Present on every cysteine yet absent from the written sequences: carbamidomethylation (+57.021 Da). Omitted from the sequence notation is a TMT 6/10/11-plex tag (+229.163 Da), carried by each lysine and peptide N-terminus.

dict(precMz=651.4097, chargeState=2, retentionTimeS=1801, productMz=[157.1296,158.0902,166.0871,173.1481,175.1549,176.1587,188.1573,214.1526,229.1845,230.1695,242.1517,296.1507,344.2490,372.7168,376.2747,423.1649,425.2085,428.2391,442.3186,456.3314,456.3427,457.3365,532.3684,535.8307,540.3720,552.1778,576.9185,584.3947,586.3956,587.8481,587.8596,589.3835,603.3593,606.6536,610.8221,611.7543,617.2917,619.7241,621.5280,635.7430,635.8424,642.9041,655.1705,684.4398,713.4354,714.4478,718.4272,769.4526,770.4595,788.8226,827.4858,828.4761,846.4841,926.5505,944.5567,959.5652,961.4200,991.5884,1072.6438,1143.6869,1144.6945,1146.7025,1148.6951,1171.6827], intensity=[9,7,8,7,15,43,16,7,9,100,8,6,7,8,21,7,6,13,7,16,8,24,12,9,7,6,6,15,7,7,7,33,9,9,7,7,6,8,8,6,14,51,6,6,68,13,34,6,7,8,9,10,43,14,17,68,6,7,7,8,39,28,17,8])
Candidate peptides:
#1 ILQEGGVK - near certain
Formula: C53[13C]8H106N12[15N]2O16
Theoretical neutral mass: 1300.8120 Da
Error: -5.5 ppm
Cleavages seen: 7 of 7
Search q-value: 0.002
Annotated peaks: 376.2747 (y1), 532.3684 (y3), 589.3835 (y4), 718.4272 (y5), 846.4841 (y6), 959.5652 (y7), 456.3427 (b2), 584.3947 (b3), 713.4354 (b4), 770.4595 (b5), 827.4858 (b6), 926.5505 (b7), 828.4761 (y6-H2O), 642.9041 (precursor-NH3 2+), 230.1695 (cleaved tag)

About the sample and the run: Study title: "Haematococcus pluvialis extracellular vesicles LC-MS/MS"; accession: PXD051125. EVs isolated from culture medium; proteins extracted with an exosome protein kit, reduced with DTT, alkylated with iodoacetamide, trypsin digested, C18 desalted, TMT labelled, HPLC fractionated, LC-MS/MS, MaxQuant. Recorded for this sample: organism: Haematococcus pluvialis; material: extracellular vesicles from culture medium; treatment: high light (350 µmol/m2/s) and sodium acetate (45 mM) stress; extract: exosome protein extraction kit, tryptic peptides; method: TMT labelling, HPLC fractionation, LC-MS/MS. Cleavage enzyme: trypsin.